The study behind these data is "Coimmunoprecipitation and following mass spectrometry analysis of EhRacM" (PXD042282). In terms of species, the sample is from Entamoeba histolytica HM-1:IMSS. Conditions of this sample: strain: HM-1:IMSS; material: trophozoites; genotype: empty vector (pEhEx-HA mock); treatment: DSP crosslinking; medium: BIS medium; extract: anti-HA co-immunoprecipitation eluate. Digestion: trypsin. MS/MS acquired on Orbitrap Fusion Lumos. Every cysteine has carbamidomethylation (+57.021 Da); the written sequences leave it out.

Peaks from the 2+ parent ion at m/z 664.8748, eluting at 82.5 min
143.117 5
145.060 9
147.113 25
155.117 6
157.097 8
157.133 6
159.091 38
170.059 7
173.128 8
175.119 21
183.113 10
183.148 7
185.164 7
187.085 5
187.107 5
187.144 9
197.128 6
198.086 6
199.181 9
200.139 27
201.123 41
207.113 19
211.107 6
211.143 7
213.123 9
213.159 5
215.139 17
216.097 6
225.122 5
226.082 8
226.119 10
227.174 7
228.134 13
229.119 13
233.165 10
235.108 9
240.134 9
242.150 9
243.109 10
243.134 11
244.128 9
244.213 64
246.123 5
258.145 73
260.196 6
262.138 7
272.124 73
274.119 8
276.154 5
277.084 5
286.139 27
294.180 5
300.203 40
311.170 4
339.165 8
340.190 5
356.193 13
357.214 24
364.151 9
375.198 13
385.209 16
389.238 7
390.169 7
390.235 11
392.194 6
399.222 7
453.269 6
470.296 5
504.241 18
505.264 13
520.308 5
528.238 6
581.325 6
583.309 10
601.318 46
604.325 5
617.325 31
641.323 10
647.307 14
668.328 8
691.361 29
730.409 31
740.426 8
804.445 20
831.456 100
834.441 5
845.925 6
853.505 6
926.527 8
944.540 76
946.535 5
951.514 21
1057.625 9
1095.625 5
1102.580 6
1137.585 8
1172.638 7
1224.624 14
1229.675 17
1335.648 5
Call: VGDILTLLEAER
P(correct): 0.99
Modifications: none; Precursor error: +0.2 ppm; Explained intensity: 34%; Backbone bonds with an ion: 10 of 11; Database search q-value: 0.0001; Order taken from the database: A10-E11
Identified fragments:
mz,ion
831.456,y7
944.540,y8
272.124,b3
730.409,y6
617.325,y5
286.139,int. GDI
357.214,a4
175.119,y1
504.241,y4
1229.675,y11
385.209,b4
375.198,y3
244.128,a3
1057.625,y9
926.527,y8-H2O
157.097,b2
399.222,int. GDIL
581.325,b6-H2O
520.308,y9-H2O 2+